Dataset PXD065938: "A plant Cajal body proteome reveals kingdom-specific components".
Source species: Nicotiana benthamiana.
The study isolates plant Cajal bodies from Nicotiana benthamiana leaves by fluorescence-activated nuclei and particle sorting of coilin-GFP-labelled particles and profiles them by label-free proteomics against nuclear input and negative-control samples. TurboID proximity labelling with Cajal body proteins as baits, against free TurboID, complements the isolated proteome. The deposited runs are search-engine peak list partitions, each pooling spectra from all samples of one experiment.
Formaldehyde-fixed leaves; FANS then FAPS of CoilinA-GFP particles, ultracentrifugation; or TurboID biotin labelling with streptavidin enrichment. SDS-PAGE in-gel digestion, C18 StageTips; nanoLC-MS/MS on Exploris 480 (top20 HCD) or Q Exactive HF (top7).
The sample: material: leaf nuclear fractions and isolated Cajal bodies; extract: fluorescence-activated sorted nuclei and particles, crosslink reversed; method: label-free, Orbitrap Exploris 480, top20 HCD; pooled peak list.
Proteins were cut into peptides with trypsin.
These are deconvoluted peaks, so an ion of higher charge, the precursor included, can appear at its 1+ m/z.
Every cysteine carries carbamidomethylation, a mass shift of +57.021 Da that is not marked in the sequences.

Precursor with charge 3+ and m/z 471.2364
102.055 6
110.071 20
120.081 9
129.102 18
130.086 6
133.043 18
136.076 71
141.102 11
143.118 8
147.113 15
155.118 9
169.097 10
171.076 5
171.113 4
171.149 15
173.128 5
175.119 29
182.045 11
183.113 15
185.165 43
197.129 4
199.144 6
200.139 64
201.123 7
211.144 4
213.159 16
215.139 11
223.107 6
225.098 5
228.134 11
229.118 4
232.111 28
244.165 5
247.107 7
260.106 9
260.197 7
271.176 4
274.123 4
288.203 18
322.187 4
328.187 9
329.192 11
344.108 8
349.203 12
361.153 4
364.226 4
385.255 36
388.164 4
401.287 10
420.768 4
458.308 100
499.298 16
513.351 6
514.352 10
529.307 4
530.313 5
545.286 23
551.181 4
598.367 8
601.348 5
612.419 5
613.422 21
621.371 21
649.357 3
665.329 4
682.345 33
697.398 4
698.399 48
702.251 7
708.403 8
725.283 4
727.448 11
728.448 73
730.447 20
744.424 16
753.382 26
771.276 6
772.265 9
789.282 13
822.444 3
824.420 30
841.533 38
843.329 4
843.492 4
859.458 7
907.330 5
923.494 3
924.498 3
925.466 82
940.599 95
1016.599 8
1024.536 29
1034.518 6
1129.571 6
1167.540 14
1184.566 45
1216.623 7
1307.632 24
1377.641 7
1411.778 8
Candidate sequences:
1) NLCVTAAHCPIR (confidence 99%)
Modifications: only the fixed ones | Molecular formula: C58H98N20O17S2 | Share of listed intensity explained: 31% | Backbone bonds with an ion: 10 of 11 | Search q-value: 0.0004 | Observed mass: 1410.687 Da
Identified fragments: y1 175.119, y2 288.203, y3 385.255, y4 545.286, y5 682.345, y6 753.382, y7 824.420, y8 925.466, y9 1024.536, y10 1184.566, b2 228.134, b3 388.164, y2-NH3 271.176, y10-NH3 1167.540, a2 200.139, int(CVT) 361.153, immonium H 110.071, immonium C(cam) 133.043